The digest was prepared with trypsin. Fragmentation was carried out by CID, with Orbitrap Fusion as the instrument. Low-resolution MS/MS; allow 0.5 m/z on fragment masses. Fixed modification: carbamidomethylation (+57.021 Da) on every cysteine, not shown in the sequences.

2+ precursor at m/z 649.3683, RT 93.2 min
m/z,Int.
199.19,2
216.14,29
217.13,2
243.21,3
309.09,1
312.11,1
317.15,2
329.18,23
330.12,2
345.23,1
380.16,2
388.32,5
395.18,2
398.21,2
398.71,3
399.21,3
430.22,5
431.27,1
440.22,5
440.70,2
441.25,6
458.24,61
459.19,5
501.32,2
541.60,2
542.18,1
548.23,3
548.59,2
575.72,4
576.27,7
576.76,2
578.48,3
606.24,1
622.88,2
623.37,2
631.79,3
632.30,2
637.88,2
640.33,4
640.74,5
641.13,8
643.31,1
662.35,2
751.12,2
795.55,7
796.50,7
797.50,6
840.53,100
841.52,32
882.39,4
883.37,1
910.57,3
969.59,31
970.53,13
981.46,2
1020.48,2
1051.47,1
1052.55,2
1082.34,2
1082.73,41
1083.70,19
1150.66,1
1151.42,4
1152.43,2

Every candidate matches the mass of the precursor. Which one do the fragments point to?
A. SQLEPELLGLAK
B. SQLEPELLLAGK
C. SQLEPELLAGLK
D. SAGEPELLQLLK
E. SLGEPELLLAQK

C, peptide SQLEPELLAGLK. Match counts for b and y ions: 13 for A, 13 for B, 15 for C, 8 for D and 3 for E.

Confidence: 99%
Assigned peaks:
b_2: 216.14
y_2-NH3: 243.21
y_3: 317.15
b_3: 329.18
y_4: 388.32
a_4: 430.22
b_4-H2O: 440.22
b_4-NH3: 441.25
b_4: 458.24
b_4+i: 459.19
y_5: 501.32
p-NH3^2: 641.13
y_8: 840.53
y_8+i: 841.52
b_8: 910.57
y_9: 969.59
y_9+i: 970.53
b_9: 981.46
y_10: 1082.73
y_10+i: 1083.70